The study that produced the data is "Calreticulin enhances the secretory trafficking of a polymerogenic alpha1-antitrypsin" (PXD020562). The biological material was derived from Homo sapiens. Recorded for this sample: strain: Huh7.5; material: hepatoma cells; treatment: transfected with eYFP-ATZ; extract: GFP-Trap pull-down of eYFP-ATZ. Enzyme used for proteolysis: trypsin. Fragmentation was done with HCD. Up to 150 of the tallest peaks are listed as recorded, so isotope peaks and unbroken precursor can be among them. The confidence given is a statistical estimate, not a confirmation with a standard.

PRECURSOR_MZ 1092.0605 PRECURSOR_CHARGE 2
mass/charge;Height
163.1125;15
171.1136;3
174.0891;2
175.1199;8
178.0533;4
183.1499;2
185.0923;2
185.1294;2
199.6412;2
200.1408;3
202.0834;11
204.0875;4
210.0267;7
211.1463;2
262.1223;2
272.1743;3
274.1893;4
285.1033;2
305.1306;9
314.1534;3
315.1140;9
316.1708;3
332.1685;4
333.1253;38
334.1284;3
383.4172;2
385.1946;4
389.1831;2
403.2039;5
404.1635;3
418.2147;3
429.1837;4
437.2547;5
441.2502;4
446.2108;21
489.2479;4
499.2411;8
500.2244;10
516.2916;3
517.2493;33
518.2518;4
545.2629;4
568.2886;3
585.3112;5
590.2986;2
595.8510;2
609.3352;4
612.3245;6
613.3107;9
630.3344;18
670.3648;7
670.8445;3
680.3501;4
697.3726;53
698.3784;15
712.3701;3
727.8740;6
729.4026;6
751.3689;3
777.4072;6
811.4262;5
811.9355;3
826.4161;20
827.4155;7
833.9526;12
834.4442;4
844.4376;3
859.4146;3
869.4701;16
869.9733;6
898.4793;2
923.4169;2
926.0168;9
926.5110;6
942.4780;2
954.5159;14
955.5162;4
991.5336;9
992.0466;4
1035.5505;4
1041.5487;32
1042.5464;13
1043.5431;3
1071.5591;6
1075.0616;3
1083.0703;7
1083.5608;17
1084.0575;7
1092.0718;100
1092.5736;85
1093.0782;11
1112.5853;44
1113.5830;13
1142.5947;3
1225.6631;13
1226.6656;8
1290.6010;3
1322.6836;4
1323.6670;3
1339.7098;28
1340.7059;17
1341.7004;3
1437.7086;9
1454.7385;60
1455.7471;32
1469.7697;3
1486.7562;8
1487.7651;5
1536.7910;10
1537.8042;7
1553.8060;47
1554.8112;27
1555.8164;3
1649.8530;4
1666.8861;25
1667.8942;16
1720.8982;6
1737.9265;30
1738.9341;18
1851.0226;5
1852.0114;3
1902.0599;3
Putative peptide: NSMIALVDNLASKEPYYVR - almost certain, 99%
Modifications: none
Molecular formula: C97H155N25O30S
Calculated mass: 2182.1092 Da
Mass error: -1.3 ppm
Explained intensity: 89%
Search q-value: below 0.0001
From protein: Unconventional myosin-Id (MYO1D, O94832)
Residues: 570-588
Species: Homo sapiens
Neutral mass: 2182.106 Da
Explained peaks: 174.0891 -> a2 | 175.1199 -> y1 | 185.1294 -> internal-IA | 202.0834 -> b2 | 274.1893 -> y2 | 305.1306 -> a3 | 314.1534 -> internal-SMI-H2O | 315.1140 -> b3-H2O | 316.1708 -> internal-MIA | 332.1685 -> internal-SMI | 333.1253 -> b3 | 334.1284 -> b3 iso1 | 403.2039 -> internal-SMIA | 418.2147 -> a4 | 429.1837 -> b4-NH3 | 437.2547 -> y3 | 446.2108 -> b4 | 499.2411 -> b5-H2O | 500.2244 -> b5-NH3 | 517.2493 -> b5 | 518.2518 -> b5 iso1 | 612.3245 -> b6-H2O | 613.3107 -> b6-NH3 | 630.3344 -> b6 | 670.3648 -> y11++ | 670.8445 -> b13-NH3++ | 680.3501 -> y5-NH3 | 697.3726 -> y5 | 698.3784 -> y5 iso1 | 712.3701 -> b7-NH3 | 727.8740 -> y12++ | 729.4026 -> b7 | 777.4072 -> y13++ | 826.4161 -> y6 | 827.4155 -> y6 iso1 | 833.9526 -> y14++ | 844.4376 -> b8 | 869.4701 -> y15++ | 869.9733 -> y15++ iso1 | 926.0168 -> y16++ | 926.5110 -> y16++ iso1 | 954.5159 -> y7 | 955.5162 -> y7 iso1 | 991.5336 -> y17++ | 1041.5487 -> y8 | 1042.5464 -> y8 iso1 | 1043.5431 -> y8 iso2 | 1071.5591 -> b10 | 1083.0703 -> p-H2O++ | 1083.5608 -> p-NH3++ | 1084.0575 -> p-NH3++ iso1 | 1092.0718 -> p++ | 1092.5736 -> p++ iso1 | 1093.0782 -> p++ iso2 | 1112.5853 -> y9 | 1113.5830 -> y9 iso1 | 1142.5947 -> b11 | 1225.6631 -> y10 | 1226.6656 -> y10 iso1 | 1322.6836 -> y11-NH3 | 1339.7098 -> y11 | 1340.7059 -> y11 iso1 | 1341.7004 -> y11 iso2 | 1437.7086 -> y12-NH3 | 1454.7385 -> y12 | 1455.7471 -> y12 iso1 | 1486.7562 -> b14 | 1487.7651 -> b14 iso1 | 1536.7910 -> y13-NH3 | 1537.8042 -> y13-NH3 iso1 | 1553.8060 -> y13 | 1554.8112 -> y13 iso1 | 1555.8164 -> y13 iso2 | 1649.8530 -> y14-NH3 | 1666.8861 -> y14 | 1667.8942 -> y14 iso1 | 1720.8982 -> y15-NH3 | 1737.9265 -> y15 | 1738.9341 -> y15 iso1 | 1851.0226 -> y16 | 1852.0114 -> y16 iso1